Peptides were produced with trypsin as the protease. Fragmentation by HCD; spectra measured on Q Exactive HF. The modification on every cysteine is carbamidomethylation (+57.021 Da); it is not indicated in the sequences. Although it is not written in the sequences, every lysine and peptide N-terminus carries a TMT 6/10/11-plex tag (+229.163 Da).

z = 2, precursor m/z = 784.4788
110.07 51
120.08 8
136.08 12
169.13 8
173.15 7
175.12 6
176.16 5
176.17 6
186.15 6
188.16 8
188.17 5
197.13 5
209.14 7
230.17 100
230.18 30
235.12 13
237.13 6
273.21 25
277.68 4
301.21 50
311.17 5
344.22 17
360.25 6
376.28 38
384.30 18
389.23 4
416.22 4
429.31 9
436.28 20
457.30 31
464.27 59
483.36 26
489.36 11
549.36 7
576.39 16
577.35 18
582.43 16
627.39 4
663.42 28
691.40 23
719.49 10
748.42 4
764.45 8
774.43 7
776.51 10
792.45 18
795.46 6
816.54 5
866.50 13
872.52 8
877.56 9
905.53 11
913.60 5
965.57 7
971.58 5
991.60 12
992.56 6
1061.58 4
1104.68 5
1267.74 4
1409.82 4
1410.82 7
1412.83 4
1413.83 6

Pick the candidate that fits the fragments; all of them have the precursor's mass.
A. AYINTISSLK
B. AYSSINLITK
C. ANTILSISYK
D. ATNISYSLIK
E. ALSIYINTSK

Candidate A. Count the b and y ions that match: 16 for A, 5 for B, 4 for C, 4 for D and 3 for E.

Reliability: 99%
Peaks accounted for: 136.08 -> imm(Y), 230.17 -> whole tag, 273.21 -> a1, 301.21 -> b1, 376.28 -> y1, 416.22 -> int. NTIS, 436.28 -> a2, 464.27 -> b2, 489.36 -> y2, 549.36 -> a3, 576.39 -> y3, 577.35 -> b3, 663.42 -> y4, 691.40 -> b4, 764.45 -> a5, 774.43 -> b5-18, 776.51 -> y5, 792.45 -> b5, 877.56 -> y6, 905.53 -> b6, 991.60 -> y7, 992.56 -> b7, 1061.58 -> b8-18, 1104.68 -> y8, 1267.74 -> y9